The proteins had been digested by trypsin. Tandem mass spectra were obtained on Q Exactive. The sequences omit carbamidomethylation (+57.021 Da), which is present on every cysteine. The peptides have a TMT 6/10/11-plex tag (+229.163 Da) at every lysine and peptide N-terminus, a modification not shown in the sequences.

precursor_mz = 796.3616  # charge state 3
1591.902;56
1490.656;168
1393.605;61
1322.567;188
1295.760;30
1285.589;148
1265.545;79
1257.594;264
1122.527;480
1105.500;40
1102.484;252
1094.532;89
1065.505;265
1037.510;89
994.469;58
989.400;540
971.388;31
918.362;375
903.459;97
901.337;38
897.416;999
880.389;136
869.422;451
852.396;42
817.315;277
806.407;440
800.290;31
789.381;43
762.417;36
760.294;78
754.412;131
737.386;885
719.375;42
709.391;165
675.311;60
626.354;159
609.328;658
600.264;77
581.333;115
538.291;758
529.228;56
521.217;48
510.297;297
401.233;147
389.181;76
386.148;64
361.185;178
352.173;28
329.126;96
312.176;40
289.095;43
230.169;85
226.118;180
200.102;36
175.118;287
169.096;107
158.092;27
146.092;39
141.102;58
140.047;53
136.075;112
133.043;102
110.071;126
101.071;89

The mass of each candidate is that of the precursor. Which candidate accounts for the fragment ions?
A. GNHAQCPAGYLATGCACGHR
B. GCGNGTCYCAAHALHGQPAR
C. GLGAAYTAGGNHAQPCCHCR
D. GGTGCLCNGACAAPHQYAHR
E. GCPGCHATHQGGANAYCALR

Result: A, GNHAQCPAGYLATGCACGHR.

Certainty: confident, 99%
Peak assignments: 101.07 imm(Q), 110.07 imm(H), 133.04 imm(C(cam)), 136.08 imm(Y), 141.10 int PA-CO, 158.09 y1-NH3, 169.10 int PA, 175.12 y1, 200.10 int AQ, 226.12 int PAG, 230.17 tag ion, 289.10 int QC, 312.18 y2, 329.13 int CPA, 352.17 y3-NH3, 386.15 int QCP, 389.18 int PAGY, 401.23 b2, 510.30 a3, 529.23 y4, 538.29 b3, 581.33 a4, 600.26 y5, 609.33 b4, 709.39 a5, 719.38 b5-H2O, 737.39 b5, 760.29 y6, 800.29 y7-NH3, 817.32 y7, 869.42 a6, 880.39 b6-NH3, 897.42 b6, 901.34 y8-NH3, 918.36 y8, 971.39 y9-H2O, 989.40 y9, 994.47 b7, 1037.51 a8, 1065.51 b8, 1094.53 a9, 1102.48 y10, 1105.50 b9-NH3, 1122.53 b9, 1257.59 a10, 1265.55 y11, 1285.59 b10, 1322.57 y12, 1393.61 y13, 1490.66 y14